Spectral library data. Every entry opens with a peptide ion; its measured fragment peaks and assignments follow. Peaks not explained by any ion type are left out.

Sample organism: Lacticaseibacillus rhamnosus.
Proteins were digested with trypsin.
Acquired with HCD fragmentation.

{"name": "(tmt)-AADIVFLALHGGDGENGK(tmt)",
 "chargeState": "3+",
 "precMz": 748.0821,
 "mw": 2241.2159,
 "ms2": {"110.07": [1000, "Imm-H"],"120.08": [264, "Imm-F"],"230.17": [330, "intact tag"],"376.28": [294, "y1"],"487.27": [594, "b3"],"550.27": [685, "y9^2"],"600.36": [315, "b4"],"699.42": [619, "b5"],"733.41": [361, "y5"],"846.49": [761, "b6"],"905.45": [282, "y7"],"962.48": [877, "y8"],"1030.61": [438, "b8"],"1099.53": [322, "y9"]}}
Estimated confidence: near certain

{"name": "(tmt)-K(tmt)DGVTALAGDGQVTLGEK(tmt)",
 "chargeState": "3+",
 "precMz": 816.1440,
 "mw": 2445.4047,
 "ms2": {"186.09": [77, "int. GQ"],"230.17": [223, "intact tag"],"351.73": [205, "b2^2"],"376.28": [239, "y1"],"429.78": [137, "b4^2"],"480.30": [188, "b5^2"],"505.32": [149, "y2"],"506.81": [76, "b6-H2O^2"],"515.82": [777, "b6^2"],"562.34": [1000, "y3"],"572.36": [705, "b7^2"],"607.88": [517, "b8^2"],"636.39": [128, "b9^2"],"675.42": [443, "y4"],"693.90": [615, "b10^2"],"702.45": [137, "b2"],"722.41": [279, "b11^2"],"776.47": [957, "y5"],"786.44": [751, "b12^2"],"786.94": [801, "b12^2 isotope"],"810.47": [231, "prec-NH3^3"],"835.98": [299, "b13^2"],"858.54": [70, "b4"],"875.54": [397, "y6"],"877.49": [182, "b14-H2O^2"],"886.51": [141, "b14^2"],"934.04": [53, "b15-H2O^2"],"959.59": [97, "b5"],"1003.60": [54, "y7"],"1030.63": [113, "b6"],"1060.62": [188, "y8"],"1143.71": [131, "b7"],"1175.65": [61, "y9"],"1214.75": [85, "b8"],"1232.67": [208, "y10"],"1303.71": [152, "y11"],"1386.80": [65, "b10"],"1443.81": [76, "b11"]}}
Estimated confidence: near certain

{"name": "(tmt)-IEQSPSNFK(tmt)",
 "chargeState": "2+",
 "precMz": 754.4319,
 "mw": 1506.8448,
 "ms2": {"230.17": [1000, "intact tag"],"315.26": [164, "a1"],"343.25": [336, "b1"],"376.28": [269, "y1"],"472.30": [342, "b2"],"523.34": [157, "y2"],"600.36": [267, "b3"],"637.39": [93, "y3"],"659.39": [105, "a4"],"687.39": [230, "b4"],"745.42": [186, "prec-H2O^2"],"745.91": [284, "prec-NH3^2"],"821.47": [383, "y5"],"908.51": [268, "y6"],"985.52": [101, "b7"],"1036.56": [136, "y7"],"1165.60": [320, "y8"]}}
Estimated confidence: near certain